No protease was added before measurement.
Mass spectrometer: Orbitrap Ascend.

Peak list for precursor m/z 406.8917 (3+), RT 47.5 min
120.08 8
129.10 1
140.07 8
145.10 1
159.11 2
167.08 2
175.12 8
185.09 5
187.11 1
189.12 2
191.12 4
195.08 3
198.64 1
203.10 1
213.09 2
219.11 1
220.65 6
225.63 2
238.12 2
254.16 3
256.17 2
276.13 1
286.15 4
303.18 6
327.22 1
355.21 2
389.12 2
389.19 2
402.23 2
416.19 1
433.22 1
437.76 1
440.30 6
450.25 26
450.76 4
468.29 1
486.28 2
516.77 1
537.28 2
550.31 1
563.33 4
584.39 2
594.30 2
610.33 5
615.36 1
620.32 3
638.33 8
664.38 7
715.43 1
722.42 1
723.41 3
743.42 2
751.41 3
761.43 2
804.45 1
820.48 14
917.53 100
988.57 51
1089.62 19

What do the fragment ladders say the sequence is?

Precursor at m/z 406.8917 and 3+, hence neutral mass 1217.653 Da.

Starting from water plus a proton (19.018), the y series reads from the C-terminus:
y1 175.12: +156.10 = R
y2 303.18: +128.06 = Q
y3 450.25: +147.07 = F
y4 563.33: +113.08 = L/I
y5 664.38: +101.05 = T
y6 820.48: +156.10 = R
y7 917.53: +97.05 = P
y8 988.57: +71.04 = A
y9 1089.62: +101.05 = T
Delta mass, final y ion to intact peptide (MH+): 129.04 = E

We match the spectrum to ETAPRTIFQR, calculated mass 1217.652 Da. Caveat: nothing in these steps tells L from I.

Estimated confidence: 0.99
Annotation: 120.08 [immonium F], 175.12 [y1+], 203.10 [a2+], 213.09 [b2-H2O+], 225.63 [y3++], 254.16 [internal PR], 276.13 [internal FQ], 286.15 [y2-NH3+], 303.18 [y2+], 355.21 [internal PRT], 402.23 [y6-NH3++], 433.22 [y3-NH3+], 450.25 [y3+], 450.76 [y7-NH3++], 468.29 [internal PRTI], 486.28 [y8-NH3++], 537.28 [b5-H2O+], 563.33 [y4+], 615.36 [internal PRTIF], 638.33 [b6-H2O+], 664.38 [y5+], 743.42 [internal PRTIFQ], 751.41 [b7-H2O+], 820.48 [y6+], 917.53 [y7+], 988.57 [y8+], 1089.62 [y9+]